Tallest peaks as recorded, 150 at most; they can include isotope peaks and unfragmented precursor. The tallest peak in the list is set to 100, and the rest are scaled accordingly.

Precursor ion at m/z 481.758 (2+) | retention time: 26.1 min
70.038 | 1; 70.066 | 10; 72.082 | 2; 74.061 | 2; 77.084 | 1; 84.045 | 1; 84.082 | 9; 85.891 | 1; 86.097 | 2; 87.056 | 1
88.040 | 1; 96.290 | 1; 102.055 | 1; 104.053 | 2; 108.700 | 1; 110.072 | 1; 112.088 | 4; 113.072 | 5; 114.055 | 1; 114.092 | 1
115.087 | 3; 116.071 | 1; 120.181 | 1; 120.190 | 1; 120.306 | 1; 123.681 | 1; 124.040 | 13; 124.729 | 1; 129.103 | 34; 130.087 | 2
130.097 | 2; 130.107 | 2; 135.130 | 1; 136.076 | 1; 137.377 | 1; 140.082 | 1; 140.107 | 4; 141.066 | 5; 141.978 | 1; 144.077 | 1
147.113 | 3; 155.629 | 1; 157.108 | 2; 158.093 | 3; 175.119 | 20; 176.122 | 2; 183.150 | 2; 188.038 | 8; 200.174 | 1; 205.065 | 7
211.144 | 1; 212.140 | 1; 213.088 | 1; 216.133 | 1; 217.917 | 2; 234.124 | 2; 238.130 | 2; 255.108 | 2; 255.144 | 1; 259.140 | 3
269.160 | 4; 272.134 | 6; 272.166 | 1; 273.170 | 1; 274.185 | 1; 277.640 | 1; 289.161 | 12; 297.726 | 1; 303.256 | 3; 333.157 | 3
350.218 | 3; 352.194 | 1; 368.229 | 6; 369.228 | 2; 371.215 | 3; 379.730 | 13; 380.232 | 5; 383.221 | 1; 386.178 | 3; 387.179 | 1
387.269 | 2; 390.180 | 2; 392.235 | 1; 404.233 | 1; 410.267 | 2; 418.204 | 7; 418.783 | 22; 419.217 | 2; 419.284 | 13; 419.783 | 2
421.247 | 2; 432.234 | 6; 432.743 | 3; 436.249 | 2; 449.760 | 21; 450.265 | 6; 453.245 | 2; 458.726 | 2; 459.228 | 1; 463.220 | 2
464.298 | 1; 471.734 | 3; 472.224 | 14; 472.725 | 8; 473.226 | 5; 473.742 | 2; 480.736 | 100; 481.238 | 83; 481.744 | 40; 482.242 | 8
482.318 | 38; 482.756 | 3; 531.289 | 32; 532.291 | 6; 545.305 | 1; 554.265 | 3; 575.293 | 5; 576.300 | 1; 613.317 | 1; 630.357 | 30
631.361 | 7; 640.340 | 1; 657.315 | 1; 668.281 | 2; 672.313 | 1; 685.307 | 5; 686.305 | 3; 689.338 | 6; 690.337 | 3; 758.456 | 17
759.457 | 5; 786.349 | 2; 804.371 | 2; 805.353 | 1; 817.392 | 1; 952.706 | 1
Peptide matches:
- GM[Oxidation]KVIENR: 0.99
Mods: oxidation on M2; Molecular formula: C39H71N13O13S; Calculated monoisotopic mass: 961.5015 Da; Matched intensity: 32%; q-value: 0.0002; Measured neutral mass: 961.501 Da; Stretches of unproven order: none
Peak identities: 72.082 (immonium V), 84.045 (immonium E-H2O), 84.082 (immonium K-NH3), 86.097 (immonium L/I), 87.056 (immonium N), 102.055 (immonium E), 104.053 (immonium M), 112.088 (immonium R-NH3), 141.066 (b2-CH4SO), 157.108 (y1-H2O), 158.093 (y1-NH3), 175.119 (y1), 176.122 (y1 M+1), 205.065 (b2), 269.160 (b3-CH4SO), 272.134 (y2-NH3), 289.161 (y2), 333.157 (b3), 368.229 (b4-CH4SO), 371.215 (y6-NH3²⁺), 379.730 (y6²⁺), 380.232 (y6²⁺ M+1), 404.233 (a4), 418.204 (y3), 421.247 (y7-CH4SO²⁺), 432.234 (b4), 449.760 (p-CH4SO²⁺), 450.265 (p-CH4SO²⁺ M+1), 453.245 (y7²⁺), 531.289 (y4), 532.291 (y4 M+1), 545.305 (b5), 630.357 (y5), 631.361 (y5 M+1), 657.315 (b6-NH3), 758.456 (y6), 759.457 (y6 M+1)

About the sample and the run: Species: Homo sapiens. Sample details: strain: U2OS; material: cells (histone gel bands from total extract). The protein sample was treated with trypsin for digestion. Instrument: Q Exactive HF (fragmentation by HCD).